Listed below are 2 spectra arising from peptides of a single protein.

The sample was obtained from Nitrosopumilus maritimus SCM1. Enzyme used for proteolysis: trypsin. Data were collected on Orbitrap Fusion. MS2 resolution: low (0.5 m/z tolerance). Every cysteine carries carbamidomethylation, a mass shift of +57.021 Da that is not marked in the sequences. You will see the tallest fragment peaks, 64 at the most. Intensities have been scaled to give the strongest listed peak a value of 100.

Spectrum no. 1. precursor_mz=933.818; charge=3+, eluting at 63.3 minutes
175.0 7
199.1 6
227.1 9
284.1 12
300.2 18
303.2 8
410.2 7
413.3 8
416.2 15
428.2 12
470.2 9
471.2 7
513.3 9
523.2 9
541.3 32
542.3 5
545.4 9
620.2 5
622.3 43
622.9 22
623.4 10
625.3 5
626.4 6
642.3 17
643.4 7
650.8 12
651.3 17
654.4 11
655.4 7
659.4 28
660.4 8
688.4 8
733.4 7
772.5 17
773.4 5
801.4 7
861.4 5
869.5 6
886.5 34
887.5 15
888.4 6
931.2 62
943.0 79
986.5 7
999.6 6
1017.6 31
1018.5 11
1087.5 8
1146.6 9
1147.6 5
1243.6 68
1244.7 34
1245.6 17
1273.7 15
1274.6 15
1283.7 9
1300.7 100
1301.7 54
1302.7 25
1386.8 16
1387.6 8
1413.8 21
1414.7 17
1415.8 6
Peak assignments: 175.0 (y1); 300.2 (b3); 303.2 (y2); 413.3 (b4); 416.2 (y3); 470.2 (b5); 513.3 (a6); 523.2 (b6-H2O); 541.3 (b6); 542.3 (b6 isotope); 545.4 (y4); 622.3 (y10^2+); 626.4 (a7); 642.3 (y5-NH3); 643.4 (y5-NH3 isotope); 650.8 (y11^2+); 654.4 (b7); 659.4 (y5); 660.4 (y5 isotope); 772.5 (y6); 773.4 (y6 isotope); 801.4 (b8); 869.5 (y7-NH3); 886.5 (y7); 887.5 (y7 isotope); 986.5 (b10); 999.6 (y8-H2O); 1017.6 (y8); 1018.5 (y8 isotope); 1087.5 (b11); 1146.6 (y9); 1147.6 (y9 isotope); 1243.6 (y10); 1244.7 (y10 isotope); 1273.7 (b13); 1274.6 (b13 isotope); 1283.7 (y11-NH3); 1300.7 (y11); 1301.7 (y11 isotope); 1386.8 (b14); 1387.6 (b14 isotope); 1413.8 (y12); 1414.7 (y12 isotope)
Interpretation: ADIIGAIFGQTEGLLGPEMNLNELQR [high]

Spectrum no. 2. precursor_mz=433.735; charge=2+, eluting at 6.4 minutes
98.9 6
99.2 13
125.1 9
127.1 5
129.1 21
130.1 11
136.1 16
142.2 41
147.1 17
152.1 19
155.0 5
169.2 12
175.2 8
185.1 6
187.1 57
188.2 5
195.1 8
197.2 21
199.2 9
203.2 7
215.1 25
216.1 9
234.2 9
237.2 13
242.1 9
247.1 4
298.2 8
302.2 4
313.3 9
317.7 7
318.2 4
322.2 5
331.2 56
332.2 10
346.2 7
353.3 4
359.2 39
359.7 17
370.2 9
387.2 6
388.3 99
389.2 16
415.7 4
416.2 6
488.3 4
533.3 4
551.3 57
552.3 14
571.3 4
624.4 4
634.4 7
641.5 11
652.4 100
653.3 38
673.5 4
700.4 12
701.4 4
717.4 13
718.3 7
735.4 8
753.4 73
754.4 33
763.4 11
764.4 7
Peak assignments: 129.1 (y1-H2O); 136.1 (Y immonium); 147.1 (y1); 187.1 (a2); 197.2 (b2-H2O); 215.1 (b2); 234.2 (y2); 298.2 (b3-H2O); 313.3 (y3-H2O); 331.2 (y3); 370.2 (y4-H2O); 388.3 (y4); 389.2 (y4 isotope); 533.3 (y5-H2O); 551.3 (y5); 552.3 (y5 isotope); 634.4 (y6-H2O); 652.4 (y6); 653.3 (y6 isotope); 735.4 (y7-H2O); 753.4 (y7); 754.4 (y7 isotope)
Interpretation: LTTYGPSK [high]

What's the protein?
DNA primase DnaG (dnaG, A9A2F9).

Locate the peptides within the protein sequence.
ADIIGAIFGQTEGLLGPEMNLNELQR (24-49), LTTYGPSK (152-159).

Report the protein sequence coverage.
Coverage = 34/380 residues = 9%.